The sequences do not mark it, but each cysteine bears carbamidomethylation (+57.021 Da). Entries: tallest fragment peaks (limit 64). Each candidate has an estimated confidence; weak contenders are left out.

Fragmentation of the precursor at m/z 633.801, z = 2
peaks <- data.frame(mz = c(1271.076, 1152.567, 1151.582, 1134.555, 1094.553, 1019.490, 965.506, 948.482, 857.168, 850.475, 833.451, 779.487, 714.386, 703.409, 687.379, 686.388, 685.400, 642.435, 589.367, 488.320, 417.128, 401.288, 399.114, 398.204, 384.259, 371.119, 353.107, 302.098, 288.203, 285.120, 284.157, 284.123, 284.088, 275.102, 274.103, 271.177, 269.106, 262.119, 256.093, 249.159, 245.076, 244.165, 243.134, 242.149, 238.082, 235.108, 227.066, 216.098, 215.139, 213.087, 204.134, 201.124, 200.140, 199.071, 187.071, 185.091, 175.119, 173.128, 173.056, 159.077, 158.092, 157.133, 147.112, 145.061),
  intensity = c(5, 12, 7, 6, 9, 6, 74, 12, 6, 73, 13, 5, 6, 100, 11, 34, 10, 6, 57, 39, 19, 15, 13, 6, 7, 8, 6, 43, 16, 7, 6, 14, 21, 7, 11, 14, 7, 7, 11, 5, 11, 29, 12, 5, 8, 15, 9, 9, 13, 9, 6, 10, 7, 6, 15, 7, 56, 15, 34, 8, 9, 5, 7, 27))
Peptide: N[Deamidated]GEDFNTSLLR (98%)
Mods: deamidation on N1 | Molecular formula: C53H83N15O21 | Matched intensity: 75% | Cleavages seen: 10 of 10 | From protein: Aminopeptidase (MMYC01_201659, A0A175WFB6) | Residues: 658-668
Fragment assignments: a2 = 145.061, y1-NH3 = 158.092, GE-CO internal = 159.077, b2 = 173.056, SL-CO internal = 173.128, y1 = 175.119, GE internal = 187.071, SL internal = 201.124, NT internal = 216.098, ED-H2O internal = 227.066, ED internal = 245.076, FN internal = 262.119, y2-NH3 = 271.177, a3 = 274.103, b3-H2O = 284.088, y2 = 288.203, b3 = 302.098, y3-NH3 = 384.259, b4-H2O = 399.114, y3 = 401.288, b4 = 417.128, y4 = 488.320, y5 = 589.367, y6-H2O = 685.400, y6-NH3 = 686.388, y6 = 703.409, y7-NH3 = 833.451, y7 = 850.475, y8-NH3 = 948.482, y8 = 965.506, y9 = 1094.553, y10-NH3 = 1134.555, y10 = 1151.582

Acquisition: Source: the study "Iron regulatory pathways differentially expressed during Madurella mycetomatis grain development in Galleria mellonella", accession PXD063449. The sample analysed here came from Madurella mycetomatis. Experimental condition: strain: MM55; material: mycelia; treatment: iron limitation; time: 7 days; medium: iron-deplete yeast nitrogen base with glucose and glutamine, pH 6.5; extract: SDS lysate, FASP tryptic digest. Digestion enzyme: trypsin. Instrument: Q Exactive (fragmentation by HCD).